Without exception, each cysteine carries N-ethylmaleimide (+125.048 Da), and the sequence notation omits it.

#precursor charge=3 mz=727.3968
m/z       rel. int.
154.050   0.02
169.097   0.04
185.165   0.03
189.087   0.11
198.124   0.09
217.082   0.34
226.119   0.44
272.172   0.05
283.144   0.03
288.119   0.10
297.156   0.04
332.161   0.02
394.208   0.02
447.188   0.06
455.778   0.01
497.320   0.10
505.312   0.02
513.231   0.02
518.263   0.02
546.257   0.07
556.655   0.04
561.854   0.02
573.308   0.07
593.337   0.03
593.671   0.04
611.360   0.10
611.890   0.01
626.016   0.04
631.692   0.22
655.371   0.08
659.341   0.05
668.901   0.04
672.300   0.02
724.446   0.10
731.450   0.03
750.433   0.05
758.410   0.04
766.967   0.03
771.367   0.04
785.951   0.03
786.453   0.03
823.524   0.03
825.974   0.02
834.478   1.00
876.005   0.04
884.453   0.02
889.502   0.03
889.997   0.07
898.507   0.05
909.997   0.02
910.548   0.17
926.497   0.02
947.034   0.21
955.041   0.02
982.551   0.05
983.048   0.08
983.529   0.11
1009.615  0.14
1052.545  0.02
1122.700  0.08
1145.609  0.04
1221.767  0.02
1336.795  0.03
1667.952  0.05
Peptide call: SEAPQPAYDVIVSVLNPKPR [confident]
Modified residues: none; Mass error: +2.2 ppm; Backbone bonds with an ion: 15 of 19; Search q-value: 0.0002; Precursor neutral mass: 2179.169 Da
Fragment annotation: {"834.478": "y15++", "226.119": "PQ internal", "217.082": "b2", "631.692": "y17+++", "947.034": "y17++", "910.548": "y8", "1009.615": "y9", "189.087": "a2", "724.446": "y6", "497.320": "y4", "288.119": "b3", "611.360": "y5", "198.124": "PQ-CO internal", "983.048": "y18++ 13C", "655.371": "y18+++", "1122.700": "y10", "889.997": "y16-NH3++", "546.257": "PAYDV internal", "447.188": "PAYD internal", "1667.952": "y15", "659.341": "PAYDVI internal", "982.551": "y18++", "272.172": "y2", "898.507": "y16++", "750.433": "y13++", "668.901": "y12++", "297.156": "APQ internal", "169.097": "AP internal", "786.453": "y14++ 13C", "889.502": "y16-H2O++", "785.951": "y14++", "1336.795": "y12", "1221.767": "y11", "513.231": "b5", "672.300": "PQPAYD internal", "332.161": "PAY internal", "394.208": "APQP internal", "505.312": "y9++", "561.854": "y10++", "455.778": "y8++"}

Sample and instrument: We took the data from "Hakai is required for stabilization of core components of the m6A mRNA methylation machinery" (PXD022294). The sample analysed here came from Drosophila melanogaster. Sample details: strain: S2R+; material: cells; silac mix: Hakai knockdown (heavy) vs lacZ control knockdown (light), forward. The protease here was trypsin. Setup: Q Exactive Plus, HCD.